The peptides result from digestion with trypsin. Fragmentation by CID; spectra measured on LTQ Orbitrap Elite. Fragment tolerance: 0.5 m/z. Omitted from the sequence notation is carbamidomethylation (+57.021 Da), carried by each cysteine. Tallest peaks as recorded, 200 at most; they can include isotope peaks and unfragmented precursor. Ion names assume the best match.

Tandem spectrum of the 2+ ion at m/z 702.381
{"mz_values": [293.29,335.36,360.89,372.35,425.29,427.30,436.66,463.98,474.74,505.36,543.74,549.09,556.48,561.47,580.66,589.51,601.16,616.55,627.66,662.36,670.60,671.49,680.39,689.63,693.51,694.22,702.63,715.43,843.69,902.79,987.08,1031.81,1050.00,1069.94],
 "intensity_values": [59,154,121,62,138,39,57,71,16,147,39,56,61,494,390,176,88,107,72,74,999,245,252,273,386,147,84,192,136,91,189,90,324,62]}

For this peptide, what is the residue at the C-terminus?
Lysine, symbol K.

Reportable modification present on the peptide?
Yes, this peptide carries oxidation on M4.

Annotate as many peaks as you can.
335.36,y(3) +TSK
561.47,y(5) +PE
689.63,y(6) +K
902.79,y(8) +NV
1050.00,y(9) +M[+15.9949]
589.51,y(10)(2+) +Q
616.55,b(5)
715.43,b(6) +V
843.69,b(7) +K
1069.94,b(9) +PE
1031.81,y(9)-18
580.66,y(10)-18(2+)
693.51,precursor-18(2+)

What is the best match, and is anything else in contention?
ILQM[+15.9949]NVKPETSK
ID confidence: high, 99%
Also possible: nothing close